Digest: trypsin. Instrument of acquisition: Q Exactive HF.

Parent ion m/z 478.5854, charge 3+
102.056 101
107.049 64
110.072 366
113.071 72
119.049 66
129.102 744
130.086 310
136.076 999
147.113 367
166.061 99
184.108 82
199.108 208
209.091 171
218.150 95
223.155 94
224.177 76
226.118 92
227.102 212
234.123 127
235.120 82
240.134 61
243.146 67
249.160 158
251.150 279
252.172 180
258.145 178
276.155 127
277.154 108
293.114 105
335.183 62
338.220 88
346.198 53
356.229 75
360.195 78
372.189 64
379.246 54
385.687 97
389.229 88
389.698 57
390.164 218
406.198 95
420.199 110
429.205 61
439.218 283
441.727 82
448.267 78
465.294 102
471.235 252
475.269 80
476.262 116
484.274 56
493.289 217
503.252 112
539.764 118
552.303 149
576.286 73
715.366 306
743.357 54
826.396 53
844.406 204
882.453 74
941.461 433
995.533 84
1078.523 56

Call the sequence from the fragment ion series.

Charge 3+ and m/z 478.5854 put the neutral mass of the precursor at 1432.734 Da.

In the y series, reading runs from the C-terminus and begins at water plus a proton (19.018):
y1 147.113: +128.095 = K
y2 276.155: +129.042 = E
y3 439.218: +163.063 = Y
y4 552.303: +113.085 = L/I
y5 715.366: +163.063 = Y
y6 844.406: +129.040 = E
y7 941.461: +97.055 = P
y8 1078.523: +137.062 = H
From the last y ion up to MH+: 355.22 = an unassigned stretch

b series, reading in from the N-terminus, initial value a proton (1.007):
b2 243.146: +242.139 = a gap that could be E + L/I, or K + N
b3 356.229: +113.083 = L/I
b4 493.289: +137.060 = H
b 882.453: +389.164 = an unassigned stretch
b 995.533: +113.080 = L/I
Remaining mass between the last b ion and MH+ - H2O: 420.20 = an unassigned stretch

From these steps alone: [gap 242.139]LHPEYLYEK. Mass does not tell L from I, so L stands for either.

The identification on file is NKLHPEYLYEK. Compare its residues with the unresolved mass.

- NK: calculated 242.138, observed 242.139
Peptide mass: 1432.735 Da (calculated).

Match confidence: 99%
Fragment annotation: imm(E) 102.056, imm(H) 110.072, b2-H2O^2 113.071, y1-H2O 129.102, y1-NH3 130.086, imm(Y) 136.076, y1 147.113, PE-CO internal 199.108, PE-H2O internal 209.091, LH-CO internal 223.155, b2-NH3 226.118, PE internal 227.102, HP internal 235.120, b2 243.146, YL-CO internal 249.160, LH internal 251.150, y2-H2O 258.145, y2 276.155, YL internal 277.154, EY internal 293.114, b3-H2O 338.220, b3 356.229, b6^2 360.195, KLH internal 379.246, PEY internal 390.164, EYL internal 406.198, y3 439.218, b7^2 441.727, a4 465.294, y7^2 471.235, b4-NH3 476.262, b4 493.289, PEYL internal 503.252, y8^2 539.764, y4 552.303, y5 715.366, y6-H2O 826.396, y6 844.406, b7 882.453, y7 941.461, b8 995.533, y8 1078.523